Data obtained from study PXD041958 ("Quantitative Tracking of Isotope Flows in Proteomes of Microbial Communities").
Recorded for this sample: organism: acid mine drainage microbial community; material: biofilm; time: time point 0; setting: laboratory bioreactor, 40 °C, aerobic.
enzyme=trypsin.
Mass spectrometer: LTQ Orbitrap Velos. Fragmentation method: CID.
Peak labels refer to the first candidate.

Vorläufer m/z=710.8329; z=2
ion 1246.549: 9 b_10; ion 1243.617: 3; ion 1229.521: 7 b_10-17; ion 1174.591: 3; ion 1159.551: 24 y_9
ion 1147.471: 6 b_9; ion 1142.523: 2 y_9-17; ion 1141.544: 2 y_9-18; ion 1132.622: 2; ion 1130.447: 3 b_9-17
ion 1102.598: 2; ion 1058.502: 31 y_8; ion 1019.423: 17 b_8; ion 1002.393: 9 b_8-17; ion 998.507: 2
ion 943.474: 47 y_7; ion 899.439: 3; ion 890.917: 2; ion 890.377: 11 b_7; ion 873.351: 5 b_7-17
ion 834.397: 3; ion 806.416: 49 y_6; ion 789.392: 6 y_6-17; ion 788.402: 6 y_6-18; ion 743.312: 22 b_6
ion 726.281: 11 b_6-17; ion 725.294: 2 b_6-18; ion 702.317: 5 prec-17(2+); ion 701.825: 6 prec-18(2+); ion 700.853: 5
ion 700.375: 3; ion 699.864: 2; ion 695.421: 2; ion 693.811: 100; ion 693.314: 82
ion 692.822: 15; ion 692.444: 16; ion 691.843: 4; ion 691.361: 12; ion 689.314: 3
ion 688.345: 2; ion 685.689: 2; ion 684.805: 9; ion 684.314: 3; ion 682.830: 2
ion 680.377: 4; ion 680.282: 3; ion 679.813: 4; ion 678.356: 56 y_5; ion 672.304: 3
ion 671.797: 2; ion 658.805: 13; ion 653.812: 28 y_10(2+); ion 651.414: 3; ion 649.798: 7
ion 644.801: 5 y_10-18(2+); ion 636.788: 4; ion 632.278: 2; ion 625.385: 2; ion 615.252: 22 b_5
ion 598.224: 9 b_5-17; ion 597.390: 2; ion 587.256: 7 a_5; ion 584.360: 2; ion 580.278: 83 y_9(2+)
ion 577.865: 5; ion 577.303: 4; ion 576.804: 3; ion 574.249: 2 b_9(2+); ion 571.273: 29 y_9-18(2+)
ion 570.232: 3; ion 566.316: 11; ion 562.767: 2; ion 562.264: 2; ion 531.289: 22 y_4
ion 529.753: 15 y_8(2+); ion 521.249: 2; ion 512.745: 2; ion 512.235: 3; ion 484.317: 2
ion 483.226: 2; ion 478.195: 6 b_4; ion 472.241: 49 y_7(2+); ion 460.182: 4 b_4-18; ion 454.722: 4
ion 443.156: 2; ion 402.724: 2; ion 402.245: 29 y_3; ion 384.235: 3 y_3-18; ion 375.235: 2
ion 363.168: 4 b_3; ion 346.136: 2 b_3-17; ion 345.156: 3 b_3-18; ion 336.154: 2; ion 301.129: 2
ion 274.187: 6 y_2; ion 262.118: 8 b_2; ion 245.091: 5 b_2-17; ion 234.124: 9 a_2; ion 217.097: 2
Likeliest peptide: NFTN[+0.9840]HQFEQVR
Confidence in the match: firm
Modified residues: deamidation on N4
Molecular formula: C62H89N19O20
Calculated monoisotopic mass: 1419.6531 Da
Precursor mass error: -1.3 ppm
Bonds covered: 10 of 10
Neutral mass: 1419.651 Da
Order not shown by the fragments: none